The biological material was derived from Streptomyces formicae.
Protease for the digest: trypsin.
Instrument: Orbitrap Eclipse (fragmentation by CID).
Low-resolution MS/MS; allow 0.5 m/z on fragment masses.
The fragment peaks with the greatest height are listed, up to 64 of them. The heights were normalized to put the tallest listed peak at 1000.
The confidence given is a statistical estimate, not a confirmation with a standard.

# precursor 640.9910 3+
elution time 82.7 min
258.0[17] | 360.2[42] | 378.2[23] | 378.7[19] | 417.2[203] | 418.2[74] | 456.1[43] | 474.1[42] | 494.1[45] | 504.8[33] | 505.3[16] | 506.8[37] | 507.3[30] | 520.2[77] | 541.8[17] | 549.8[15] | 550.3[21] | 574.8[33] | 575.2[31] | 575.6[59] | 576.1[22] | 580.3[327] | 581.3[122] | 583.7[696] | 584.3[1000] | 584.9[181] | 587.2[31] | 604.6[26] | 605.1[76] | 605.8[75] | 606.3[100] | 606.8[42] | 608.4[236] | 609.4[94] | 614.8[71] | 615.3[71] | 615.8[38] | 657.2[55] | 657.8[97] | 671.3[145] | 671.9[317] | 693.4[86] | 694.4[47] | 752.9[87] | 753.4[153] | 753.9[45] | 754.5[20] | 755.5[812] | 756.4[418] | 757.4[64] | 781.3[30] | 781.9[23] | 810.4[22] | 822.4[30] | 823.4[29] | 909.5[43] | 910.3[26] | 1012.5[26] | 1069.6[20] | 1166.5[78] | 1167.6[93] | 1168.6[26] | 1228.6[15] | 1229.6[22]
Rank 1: [TMTpro]-GFVFPC[Carbamidomethyl]SEIYGGQR, 99%
Modified residues: a TMTpro tag on the N-terminus and carbamidomethylation on C6 | Molecular formula: C81[13C]7H130N20[15N]2O24S | Explained intensity: 60% | Bonds covered: 9 of 13 | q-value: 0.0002 | Protein match: Glycine--tRNA ligase (glyQS, A0A291Q815) | Position in protein: 17-30 | Precursor neutral mass: 1919.951 Da
Interpreted peaks: 360.2 is y3, 417.2 is y4, 580.3 is y5, 693.4 is y6, 822.4 is y7, 909.5 is y8, 1069.6 is y9, 1166.5 is y10, 584.3 is y10(2+), 608.4 is b3, 755.5 is b4, 1012.5 is b6, 550.3 is b7(2+), 1228.6 is b8, 614.8 is b8(2+), 671.3 is b9(2+), 753.4 is b10(2+), 605.8 is b8-H2O(2+), 418.2 is y4 isotope, 581.3 is y5 isotope, 609.4 is b3 isotope, 694.4 is y6 isotope, 756.4 is b4 isotope